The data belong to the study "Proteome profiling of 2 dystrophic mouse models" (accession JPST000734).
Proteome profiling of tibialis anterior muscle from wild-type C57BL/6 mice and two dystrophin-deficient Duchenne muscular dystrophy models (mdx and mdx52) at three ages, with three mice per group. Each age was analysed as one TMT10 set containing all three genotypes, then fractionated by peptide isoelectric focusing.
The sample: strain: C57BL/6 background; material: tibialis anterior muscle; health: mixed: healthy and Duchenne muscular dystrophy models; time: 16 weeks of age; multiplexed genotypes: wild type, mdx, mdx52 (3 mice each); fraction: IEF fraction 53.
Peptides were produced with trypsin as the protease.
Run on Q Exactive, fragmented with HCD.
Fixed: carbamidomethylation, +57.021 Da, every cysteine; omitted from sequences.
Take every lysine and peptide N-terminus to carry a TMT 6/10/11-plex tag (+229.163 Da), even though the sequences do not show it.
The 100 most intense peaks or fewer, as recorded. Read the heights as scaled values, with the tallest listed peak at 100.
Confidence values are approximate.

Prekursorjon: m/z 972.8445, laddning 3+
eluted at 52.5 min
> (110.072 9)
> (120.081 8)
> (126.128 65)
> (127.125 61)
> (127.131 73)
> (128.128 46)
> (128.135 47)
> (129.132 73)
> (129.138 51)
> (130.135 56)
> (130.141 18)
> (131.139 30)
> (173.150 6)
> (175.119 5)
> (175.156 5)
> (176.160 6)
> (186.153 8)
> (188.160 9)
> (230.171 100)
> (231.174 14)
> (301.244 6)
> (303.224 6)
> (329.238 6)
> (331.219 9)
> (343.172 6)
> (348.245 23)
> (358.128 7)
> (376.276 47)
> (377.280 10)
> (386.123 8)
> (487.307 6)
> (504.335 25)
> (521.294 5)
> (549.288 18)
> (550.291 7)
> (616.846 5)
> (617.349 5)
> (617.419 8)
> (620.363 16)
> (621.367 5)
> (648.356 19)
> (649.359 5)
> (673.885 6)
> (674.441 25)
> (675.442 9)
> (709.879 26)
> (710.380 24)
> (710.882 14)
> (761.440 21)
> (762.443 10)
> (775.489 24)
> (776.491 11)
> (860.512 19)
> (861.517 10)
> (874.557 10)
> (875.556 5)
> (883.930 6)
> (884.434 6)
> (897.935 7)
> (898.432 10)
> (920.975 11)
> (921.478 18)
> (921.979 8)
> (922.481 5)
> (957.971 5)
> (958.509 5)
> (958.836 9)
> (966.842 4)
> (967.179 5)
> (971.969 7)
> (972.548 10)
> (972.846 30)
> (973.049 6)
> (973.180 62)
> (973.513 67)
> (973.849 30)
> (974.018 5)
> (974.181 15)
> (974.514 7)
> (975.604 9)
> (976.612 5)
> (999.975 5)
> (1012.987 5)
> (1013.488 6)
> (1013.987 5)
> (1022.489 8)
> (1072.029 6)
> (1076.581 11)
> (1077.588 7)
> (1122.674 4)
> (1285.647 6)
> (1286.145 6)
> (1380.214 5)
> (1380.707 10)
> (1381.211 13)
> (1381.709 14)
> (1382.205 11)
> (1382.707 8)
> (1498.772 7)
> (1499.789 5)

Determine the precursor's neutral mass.
Result 2915.512 Da; calc: (m/z − 1.00728) × 3.

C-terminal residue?
Lysine (K).

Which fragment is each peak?
y1 +K 376.276, y2 +Q 504.335, y3 +L 617.419, y4 +G 674.441, y5 +T 775.489, y6 +V 874.557, y7 +T 975.604, y8 +F 1122.674, y11 +SCE 1498.772, y14++ +RAD 920.975, b1 +T 331.219, b2 +W(+31.99) 549.288, b3 +V 648.356, b4 +L 761.440, b5 +V 860.512, b7 +TD 1076.581, b8++ +R 616.846, b10++ +AD 709.879, b13++ +SCE 897.935, y2-NH3 487.307, b15-H2O++ 1012.987, a1 303.224, a2 521.294, a3 620.363, p-H2O+++ 966.842, p+++ 972.846, internal DRA 343.172, F immonium 120.081, tag ion 230.171, tag reporter 126.128, tag reporter 127.125, tag reporter 127.131, tag reporter 128.128, tag reporter 128.135, tag reporter 129.132, tag reporter 129.138, tag reporter 130.135, tag reporter 130.141, tag reporter 131.139, tag ion isotope 231.174, y1 isotope 377.280, b2 isotope 550.291, b8++ isotope 617.349, a3 isotope 621.367, b3 isotope 649.359, y4 isotope 675.442, b10++ isotope 710.380, b10++ 2nd isotope 710.882, b4 isotope 762.443, y5 isotope 776.491, b5 isotope 861.517, y6 isotope 875.556, b13++ isotope 898.432, y14++ isotope 921.478, y14++ 2nd isotope 921.979, y14++ 3rd isotope 922.481, p-H2O+++ isotope 967.179, p+++ isotope 973.180, p+++ 2nd isotope 973.513, p+++ 3rd isotope 973.849, y7 isotope 976.612, b15-H2O++ isotope 1013.488, b15-H2O++ 2nd isotope 1013.987, b7 isotope 1077.588

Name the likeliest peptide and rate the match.
TW(+31.99)VLVTDRADSCEFTVTGLQK [fairly confident, 90%]

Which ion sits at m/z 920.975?
For m/z 920.975, the assignment is y14++: the last 14 residues (RADSCEFTVTGLQK), charge 2+.